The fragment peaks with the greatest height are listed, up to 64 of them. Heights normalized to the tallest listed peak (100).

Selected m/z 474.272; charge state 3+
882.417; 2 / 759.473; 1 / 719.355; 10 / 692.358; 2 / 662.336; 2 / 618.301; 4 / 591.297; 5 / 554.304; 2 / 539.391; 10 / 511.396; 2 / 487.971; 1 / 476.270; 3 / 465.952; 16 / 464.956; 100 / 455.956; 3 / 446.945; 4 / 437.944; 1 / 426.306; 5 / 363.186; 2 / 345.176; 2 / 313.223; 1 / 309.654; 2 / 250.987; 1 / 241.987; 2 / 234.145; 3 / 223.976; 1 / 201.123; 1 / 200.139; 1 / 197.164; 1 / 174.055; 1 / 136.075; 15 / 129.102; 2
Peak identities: 234.145: y2 +SK; 363.186: y3 +E; 476.270: y4 +I; 591.297: y5 +D; 662.336: y6 +A; 719.355: y7 +G; 882.417: y8 +Y; 200.139: b2 +KA; 313.223: b3 +L; 426.306: b4 +L; 539.391: b5 +L; 759.473: b7 +YG; 129.102: y1-H2O; 345.176: y3-H2O; 511.396: a5; 136.075: imm Y
Leading candidate: KALLLYGADIESK (firm)
Calculated mass: 1419.7973 Da; Intensity explained: 31%; Neutral mass: 1419.794 Da

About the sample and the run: The analysed material came from Homo sapiens. Precursor fragmentation: HCD.